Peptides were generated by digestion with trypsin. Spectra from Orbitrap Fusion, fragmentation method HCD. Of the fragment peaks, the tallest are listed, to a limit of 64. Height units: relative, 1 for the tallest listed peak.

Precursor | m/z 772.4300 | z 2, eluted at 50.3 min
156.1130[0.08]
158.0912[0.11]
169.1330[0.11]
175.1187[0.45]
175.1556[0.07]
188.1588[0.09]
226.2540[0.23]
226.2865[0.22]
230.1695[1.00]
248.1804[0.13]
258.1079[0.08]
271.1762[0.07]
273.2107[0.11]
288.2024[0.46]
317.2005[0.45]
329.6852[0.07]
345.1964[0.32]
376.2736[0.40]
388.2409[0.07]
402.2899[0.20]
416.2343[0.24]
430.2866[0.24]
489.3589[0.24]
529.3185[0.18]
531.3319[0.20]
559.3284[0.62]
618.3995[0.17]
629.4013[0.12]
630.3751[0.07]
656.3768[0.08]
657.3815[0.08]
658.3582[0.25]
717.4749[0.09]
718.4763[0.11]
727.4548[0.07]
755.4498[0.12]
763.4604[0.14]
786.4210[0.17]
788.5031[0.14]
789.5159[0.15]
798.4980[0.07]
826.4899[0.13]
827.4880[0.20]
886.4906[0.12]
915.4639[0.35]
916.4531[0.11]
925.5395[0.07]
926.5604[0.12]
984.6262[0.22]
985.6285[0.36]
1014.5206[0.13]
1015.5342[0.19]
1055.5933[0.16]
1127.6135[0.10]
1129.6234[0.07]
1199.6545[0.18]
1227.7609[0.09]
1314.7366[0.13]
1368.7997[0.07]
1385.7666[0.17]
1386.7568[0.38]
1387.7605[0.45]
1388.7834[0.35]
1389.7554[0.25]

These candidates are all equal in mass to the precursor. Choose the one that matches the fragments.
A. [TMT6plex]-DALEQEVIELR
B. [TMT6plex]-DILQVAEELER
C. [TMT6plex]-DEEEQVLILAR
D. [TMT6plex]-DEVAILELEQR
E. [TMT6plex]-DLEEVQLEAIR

A

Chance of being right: 99%
Annotation:
intact tag	230.1695
y2	288.2024
y1	175.1187
a1	317.2005
b6	915.4639
b1	345.1964
b4	658.3582
b2	416.2343
y8	1015.5342
b3	529.3185
y10	1199.6545
b5	786.4210
b7	1014.5206
y7	886.4906
y5	629.4013
y1-NH3	158.0912
b8	1127.6135
a2	388.2409
y2-NH3	271.1762